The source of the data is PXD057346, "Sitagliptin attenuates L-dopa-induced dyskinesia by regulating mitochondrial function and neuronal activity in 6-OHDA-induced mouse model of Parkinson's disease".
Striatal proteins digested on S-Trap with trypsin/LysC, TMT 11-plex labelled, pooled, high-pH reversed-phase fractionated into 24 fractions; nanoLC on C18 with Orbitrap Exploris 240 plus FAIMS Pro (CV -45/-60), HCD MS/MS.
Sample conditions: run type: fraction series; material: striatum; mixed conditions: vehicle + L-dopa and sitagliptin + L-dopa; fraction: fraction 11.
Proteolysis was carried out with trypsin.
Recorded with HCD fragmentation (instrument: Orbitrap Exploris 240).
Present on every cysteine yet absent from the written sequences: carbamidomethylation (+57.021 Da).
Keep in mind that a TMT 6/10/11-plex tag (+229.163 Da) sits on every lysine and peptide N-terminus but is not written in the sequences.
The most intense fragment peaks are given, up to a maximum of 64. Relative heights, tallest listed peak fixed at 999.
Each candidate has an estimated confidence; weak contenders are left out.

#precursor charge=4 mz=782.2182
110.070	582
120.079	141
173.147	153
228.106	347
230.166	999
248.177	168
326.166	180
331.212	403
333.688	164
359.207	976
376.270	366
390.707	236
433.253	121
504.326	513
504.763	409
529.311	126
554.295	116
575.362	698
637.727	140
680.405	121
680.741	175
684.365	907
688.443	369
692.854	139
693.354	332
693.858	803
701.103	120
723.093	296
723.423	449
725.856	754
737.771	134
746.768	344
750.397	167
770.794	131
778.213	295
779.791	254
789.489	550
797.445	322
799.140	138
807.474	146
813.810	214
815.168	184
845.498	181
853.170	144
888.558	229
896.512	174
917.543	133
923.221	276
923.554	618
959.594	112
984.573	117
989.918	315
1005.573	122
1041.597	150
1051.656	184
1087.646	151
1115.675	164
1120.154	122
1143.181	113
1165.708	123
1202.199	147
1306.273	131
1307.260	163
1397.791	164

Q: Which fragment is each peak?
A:
230.17  tag ion
326.17  internal PID
331.21  a1
359.21  b1
376.27  y1
504.33  y2
575.36  y3
680.41  b12(3+)
680.74  b12(3+) M+1
684.37  b4
688.44  y4
701.10  y13(3+)
723.09  b13(3+)
723.42  b13(3+) M+1
746.77  b14(3+)
779.79  b15(3+)
789.49  y5
797.45  b5
853.17  y17(3+)
888.56  y6
896.51  b6
923.22  y19(3+)
923.55  y19(3+) M+1
959.59  y7
1087.65  y8
1115.68  y14(2+)

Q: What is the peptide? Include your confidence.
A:
#1 EPIDIVEGIKKEQAVTLAQK (almost certain)

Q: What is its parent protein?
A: Succinate--CoA ligase [ADP-forming] subunit beta, mitochondrial (Sucla2, Q9Z2I9), residues 206 to 225.

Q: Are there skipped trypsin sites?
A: 2; cleavage was missed after K10 and K11.

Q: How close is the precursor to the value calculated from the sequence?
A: -14.2 ppm, based on a calculated m/z of 782.2293.

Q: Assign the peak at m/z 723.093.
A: Ion: b13(3+). m/z: 723.093. Corresponds to the first 13 residues (EPIDIVEGIKKEQ), charge 3+.